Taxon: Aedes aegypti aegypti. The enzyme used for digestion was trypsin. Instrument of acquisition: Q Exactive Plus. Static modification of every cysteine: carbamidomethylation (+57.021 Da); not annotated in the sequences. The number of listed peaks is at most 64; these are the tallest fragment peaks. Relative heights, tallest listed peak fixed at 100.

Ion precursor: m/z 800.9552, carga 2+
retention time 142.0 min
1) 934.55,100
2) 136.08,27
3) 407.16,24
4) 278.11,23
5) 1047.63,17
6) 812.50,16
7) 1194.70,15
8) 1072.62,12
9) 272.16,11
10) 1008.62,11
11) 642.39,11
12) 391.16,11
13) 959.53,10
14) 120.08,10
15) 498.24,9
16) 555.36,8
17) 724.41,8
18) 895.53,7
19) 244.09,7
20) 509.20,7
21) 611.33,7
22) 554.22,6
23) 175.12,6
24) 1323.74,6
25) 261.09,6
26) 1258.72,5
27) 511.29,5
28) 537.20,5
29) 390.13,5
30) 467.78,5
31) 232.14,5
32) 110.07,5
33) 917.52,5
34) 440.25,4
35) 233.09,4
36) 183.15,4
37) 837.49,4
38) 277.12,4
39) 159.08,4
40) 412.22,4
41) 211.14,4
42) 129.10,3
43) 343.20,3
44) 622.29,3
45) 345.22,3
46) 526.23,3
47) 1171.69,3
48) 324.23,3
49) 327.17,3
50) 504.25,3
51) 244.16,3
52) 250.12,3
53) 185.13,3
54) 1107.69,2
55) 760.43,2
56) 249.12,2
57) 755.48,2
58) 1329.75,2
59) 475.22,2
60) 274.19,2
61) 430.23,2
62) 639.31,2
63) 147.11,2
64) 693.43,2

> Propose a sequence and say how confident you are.
1) SALASVIM(+15.99)GLSPILGR: 99%

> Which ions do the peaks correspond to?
{"175.12": "y1", "232.14": "y2", "345.22": "y3", "555.36": "y5", "755.48": "y7", "812.50": "y8", "1072.62": "y10", "1171.69": "y11", "1258.72": "y12", "1329.75": "y13", "159.08": "b2", "272.16": "b3", "343.20": "b4", "430.23": "b5", "895.53": "y9-CH4SO", "1008.62": "y10-CH4SO", "1107.69": "y11-CH4SO", "412.22": "b5-H2O", "511.29": "b6-H2O", "244.16": "a3", "324.23": "internal PIL"}

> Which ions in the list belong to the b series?
b2, b3, b4 and b5.

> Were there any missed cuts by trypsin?
It has none.

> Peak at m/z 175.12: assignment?
The peak at m/z 175.12 is assigned to y1, which represents the last residue (R), charge 1+.

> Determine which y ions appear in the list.
y1, y2, y3, y5, y7, y8, y10, y11, y12 and y13.